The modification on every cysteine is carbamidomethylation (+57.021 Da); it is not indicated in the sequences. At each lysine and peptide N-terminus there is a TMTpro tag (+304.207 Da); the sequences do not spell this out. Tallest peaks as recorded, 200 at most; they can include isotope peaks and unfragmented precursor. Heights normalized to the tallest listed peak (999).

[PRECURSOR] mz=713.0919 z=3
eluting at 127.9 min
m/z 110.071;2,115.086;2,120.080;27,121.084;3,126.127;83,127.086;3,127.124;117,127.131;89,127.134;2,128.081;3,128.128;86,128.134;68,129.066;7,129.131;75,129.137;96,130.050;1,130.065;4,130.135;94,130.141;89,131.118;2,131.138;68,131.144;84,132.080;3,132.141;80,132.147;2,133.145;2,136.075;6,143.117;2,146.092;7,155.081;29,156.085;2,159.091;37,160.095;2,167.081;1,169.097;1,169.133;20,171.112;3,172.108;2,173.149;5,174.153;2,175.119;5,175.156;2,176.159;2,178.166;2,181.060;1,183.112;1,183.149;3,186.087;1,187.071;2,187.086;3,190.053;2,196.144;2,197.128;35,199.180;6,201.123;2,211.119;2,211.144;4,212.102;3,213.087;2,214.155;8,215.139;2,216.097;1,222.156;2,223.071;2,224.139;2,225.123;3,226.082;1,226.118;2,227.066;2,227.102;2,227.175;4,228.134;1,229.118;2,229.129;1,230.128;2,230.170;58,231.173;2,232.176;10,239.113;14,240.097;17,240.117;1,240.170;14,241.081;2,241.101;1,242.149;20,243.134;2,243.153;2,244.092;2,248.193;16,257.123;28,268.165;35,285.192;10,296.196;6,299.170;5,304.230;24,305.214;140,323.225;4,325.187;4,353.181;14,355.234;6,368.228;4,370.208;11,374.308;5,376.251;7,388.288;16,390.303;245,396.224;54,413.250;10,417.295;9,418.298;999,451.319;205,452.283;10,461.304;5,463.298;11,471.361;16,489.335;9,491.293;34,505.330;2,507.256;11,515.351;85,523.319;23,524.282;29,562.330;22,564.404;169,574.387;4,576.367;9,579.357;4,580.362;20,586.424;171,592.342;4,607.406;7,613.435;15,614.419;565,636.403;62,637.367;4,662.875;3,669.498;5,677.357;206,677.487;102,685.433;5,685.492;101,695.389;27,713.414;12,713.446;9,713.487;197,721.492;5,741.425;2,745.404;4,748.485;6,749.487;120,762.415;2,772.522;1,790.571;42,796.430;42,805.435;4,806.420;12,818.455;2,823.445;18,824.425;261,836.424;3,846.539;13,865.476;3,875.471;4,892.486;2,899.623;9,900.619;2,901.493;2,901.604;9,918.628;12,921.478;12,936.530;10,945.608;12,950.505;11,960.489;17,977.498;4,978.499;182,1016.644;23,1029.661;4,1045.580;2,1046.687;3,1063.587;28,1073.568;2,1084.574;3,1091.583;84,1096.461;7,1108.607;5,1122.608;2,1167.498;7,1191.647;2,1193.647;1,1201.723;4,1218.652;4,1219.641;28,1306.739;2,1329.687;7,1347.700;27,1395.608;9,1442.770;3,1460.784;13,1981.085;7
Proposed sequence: WADFPGLQQLLLK (confidence 99%)
Theoretical neutral mass: 2136.2592 Da | Mass error: -2.5 ppm | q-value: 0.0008 | From protein: Protein furry homolog (Fry, E9Q8I9) | Protein positions: 2102-2114 | Protein's organism: Mus musculus
Identified fragments: 120.080 imm. F | 121.084 imm. F+i | 126.127 reporter ion | 127.124 reporter ion | 127.131 reporter ion | 127.134 reporter ion | 128.128 reporter ion | 128.134 reporter ion | 129.131 reporter ion | 129.137 reporter ion | 130.135 reporter ion | 130.141 reporter ion | 131.138 reporter ion | 131.144 reporter ion | 132.141 reporter ion | 132.147 reporter ion | 133.145 reporter ion | 159.091 imm. W | 160.095 imm. W+i | 268.165 int. PGL | 299.170 int. GLQ | 305.214 intact tag | 355.234 int. QLL | 370.208 int. LQQ | 396.224 int. PGLQ | 451.319 y1 | 463.298 a1 | 491.293 b1 | 524.282 int. PGLQQ | 562.330 b2 | 564.404 y2 | 637.367 int. PGLQQL | 677.357 b3 | 677.487 y3 | 790.571 y4 | 796.430 a4 | 806.420 b4-H2O | 824.425 b4 | 901.604 y5-NH3 | 918.628 y5 | 921.478 b5 | 950.505 a6 | 960.489 b6-H2O | 978.499 b6 | 1029.661 y6-NH3 | 1046.687 y6 | 1063.587 a7 | 1073.568 b7-H2O | 1091.583 b7 | 1191.647 a8 | 1219.641 b8 | 1329.687 b9-H2O | 1347.700 b9 | 1442.770 b10-H2O | 1460.784 b10

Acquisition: organism=Mus musculus. Conditions of this sample: material: chondrocytes; extract: total protein (unenriched); fraction: 01. The peptides result from digestion with trypsin. MS used: Orbitrap Fusion Lumos.